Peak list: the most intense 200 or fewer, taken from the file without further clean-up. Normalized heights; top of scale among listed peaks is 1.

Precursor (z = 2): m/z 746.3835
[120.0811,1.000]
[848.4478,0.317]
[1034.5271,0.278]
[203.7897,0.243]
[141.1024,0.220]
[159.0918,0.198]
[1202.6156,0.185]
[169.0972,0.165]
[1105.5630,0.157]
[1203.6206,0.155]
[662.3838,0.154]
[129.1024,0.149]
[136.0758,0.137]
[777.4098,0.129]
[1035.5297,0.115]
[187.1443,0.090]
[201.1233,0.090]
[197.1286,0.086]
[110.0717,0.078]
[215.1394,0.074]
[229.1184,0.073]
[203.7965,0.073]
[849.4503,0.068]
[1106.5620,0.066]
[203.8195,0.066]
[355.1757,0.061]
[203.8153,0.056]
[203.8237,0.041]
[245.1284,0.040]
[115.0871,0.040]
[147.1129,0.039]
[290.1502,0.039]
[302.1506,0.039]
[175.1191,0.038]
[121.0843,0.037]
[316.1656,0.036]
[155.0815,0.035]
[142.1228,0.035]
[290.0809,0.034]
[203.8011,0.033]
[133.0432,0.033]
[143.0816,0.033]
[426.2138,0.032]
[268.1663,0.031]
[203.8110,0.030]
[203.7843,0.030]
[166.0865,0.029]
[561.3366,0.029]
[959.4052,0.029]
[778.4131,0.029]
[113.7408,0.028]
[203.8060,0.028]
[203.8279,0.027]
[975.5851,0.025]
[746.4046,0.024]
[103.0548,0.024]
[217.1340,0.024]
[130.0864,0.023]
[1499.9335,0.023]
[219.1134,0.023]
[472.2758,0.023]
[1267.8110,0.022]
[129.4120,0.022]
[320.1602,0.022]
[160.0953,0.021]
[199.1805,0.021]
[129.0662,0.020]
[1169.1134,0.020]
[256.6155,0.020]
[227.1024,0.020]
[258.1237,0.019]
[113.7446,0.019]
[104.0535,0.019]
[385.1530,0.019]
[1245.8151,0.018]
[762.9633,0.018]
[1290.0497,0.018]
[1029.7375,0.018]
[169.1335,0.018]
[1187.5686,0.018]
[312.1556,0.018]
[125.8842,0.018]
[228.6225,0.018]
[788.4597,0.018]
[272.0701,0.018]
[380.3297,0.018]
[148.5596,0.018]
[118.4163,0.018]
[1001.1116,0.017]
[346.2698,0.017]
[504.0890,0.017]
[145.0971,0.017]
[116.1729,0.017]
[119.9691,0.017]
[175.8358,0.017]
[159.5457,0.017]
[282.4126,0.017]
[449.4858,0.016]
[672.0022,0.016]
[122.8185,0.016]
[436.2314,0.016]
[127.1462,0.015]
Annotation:
| m/z | ion |
|---|---|
| 115.0871 | a2 |
| 120.0811 | F immonium |
| 121.0843 | F immonium 13C |
| 141.1024 | internal PA-CO |
| 143.0816 | b2 |
| 159.0918 | W immonium |
| 160.0953 | W immonium 13C |
| 169.0972 | internal PA |
| 175.1191 | y1 |
| 201.1233 | internal SI |
| 217.1340 | internal FP-CO |
| 219.1134 | internal AF |
| 245.1284 | internal FP |
| 258.1237 | internal AW |
| 290.1502 | b3 |
| 316.1656 | internal AFP |
| 355.1757 | internal PAW |
| 426.2138 | internal PAWA |
| 561.3366 | y5 |
| 662.3838 | y6 |
| 777.4098 | y7 |
| 778.4131 | y7 13C |
| 848.4478 | y8 |
| 849.4503 | y8 13C |
| 1034.5271 | y9 |
| 1035.5297 | y9 13C |
| 1105.5630 | y10 |
| 1106.5620 | y10 13C |
| 1202.6156 | y11 |
| 1203.6206 | y11 13C |
Suggested sequence: AAFPAWADTSIVSR
Confidence: 99%
Modified residues: none; Monoisotopic mass: 1490.7518 Da; Precursor mass error: +0.4 ppm; Share of listed intensity explained: 60%; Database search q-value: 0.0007; Precursor neutral mass: 1490.752 Da

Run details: Proteins were subjected to digestion with trypsin. MS/MS acquired on Q Exactive.